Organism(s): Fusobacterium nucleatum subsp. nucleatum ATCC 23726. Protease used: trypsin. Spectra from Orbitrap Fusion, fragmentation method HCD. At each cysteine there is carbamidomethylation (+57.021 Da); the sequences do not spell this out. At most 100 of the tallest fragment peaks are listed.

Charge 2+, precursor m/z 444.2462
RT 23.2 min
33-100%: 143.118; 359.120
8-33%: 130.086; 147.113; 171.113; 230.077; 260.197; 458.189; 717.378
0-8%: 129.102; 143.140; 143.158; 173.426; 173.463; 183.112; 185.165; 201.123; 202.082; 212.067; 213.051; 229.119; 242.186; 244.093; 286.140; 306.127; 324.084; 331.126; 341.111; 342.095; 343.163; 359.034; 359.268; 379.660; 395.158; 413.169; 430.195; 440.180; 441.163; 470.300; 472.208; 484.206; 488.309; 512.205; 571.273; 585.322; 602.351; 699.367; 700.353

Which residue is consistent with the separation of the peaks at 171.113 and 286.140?
Subtraction gives 115.027, which matches the residue mass of aspartate (D) (115.027).

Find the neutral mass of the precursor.
886.478 Da [(m/z − 1.00728) × 2].

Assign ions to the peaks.
y_1 +K 147.113
y_2 +I 260.197
y_3 +V 359.268
y_4 +E 488.309
y_5 +N 602.351
y_6 +D 717.378
b_2 +GL 171.113
b_3 +D 286.140
y_1-H2O 129.102
y_1-NH3 130.086
y_2-H2O 242.186
y_4-H2O 470.300
y_5-NH3 585.322
y_6-H2O 699.367
y_6-NH3 700.353
a_2 143.118
LD-CO internal 201.123
DN-CO internal 202.082
LD internal 229.119
DN internal 230.077
NE internal 244.093
DNE-H2O internal 341.111
LDN internal 343.163
DNE internal 359.120
DNEV internal 458.189
LDNE internal 472.208

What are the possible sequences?
1. GLDNEVIK | 0.99

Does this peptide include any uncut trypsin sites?
No missed sites.